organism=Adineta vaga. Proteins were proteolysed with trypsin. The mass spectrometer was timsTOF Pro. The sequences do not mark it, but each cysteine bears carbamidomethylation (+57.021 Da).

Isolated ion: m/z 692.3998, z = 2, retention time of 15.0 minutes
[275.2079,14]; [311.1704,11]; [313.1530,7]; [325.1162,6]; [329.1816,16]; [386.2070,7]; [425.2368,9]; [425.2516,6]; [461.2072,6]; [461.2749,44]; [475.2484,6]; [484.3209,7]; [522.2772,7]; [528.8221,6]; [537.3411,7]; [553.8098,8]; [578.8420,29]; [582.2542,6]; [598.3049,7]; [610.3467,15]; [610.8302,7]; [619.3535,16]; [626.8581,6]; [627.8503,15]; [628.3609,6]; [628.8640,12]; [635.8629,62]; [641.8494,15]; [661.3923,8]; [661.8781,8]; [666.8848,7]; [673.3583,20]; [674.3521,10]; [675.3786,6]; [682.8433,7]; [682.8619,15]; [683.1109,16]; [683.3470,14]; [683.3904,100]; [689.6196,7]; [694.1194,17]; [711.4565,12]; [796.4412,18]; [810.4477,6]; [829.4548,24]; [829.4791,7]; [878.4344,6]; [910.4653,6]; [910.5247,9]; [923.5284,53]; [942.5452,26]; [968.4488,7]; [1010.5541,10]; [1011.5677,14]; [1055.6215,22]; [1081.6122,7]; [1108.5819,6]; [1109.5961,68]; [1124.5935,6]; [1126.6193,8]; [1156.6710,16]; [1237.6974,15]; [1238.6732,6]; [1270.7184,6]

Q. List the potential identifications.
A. INTLIRPDGEKK
Confidence: confident
Not ruled out: none found

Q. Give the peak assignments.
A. 275.2079: y2 +KK | 461.2749: y4 +GE | 673.3583: y6 +PD | 829.4548: y7 +R | 942.5452: y8 +I | 1055.6215: y9 +L | 1156.6710: y10 +T | 578.8420: y10++ | 1270.7184: y11 +N | 635.8629: y11++ | 329.1816: b3 +INT | 711.4565: b6 +LIR | 923.5284: b8 +PD | 1109.5961: b10 +GE | 1237.6974: b11 +K | 619.3535: b11++ | 626.8581: y11-H2O++ | 311.1704: b3-H2O | 425.2368: b4-NH3 | 537.3411: b5-H2O | 610.3467: b11-H2O++ | 610.8302: b11-NH3++ | 1081.6122: a10 | 683.3904: p-H2O++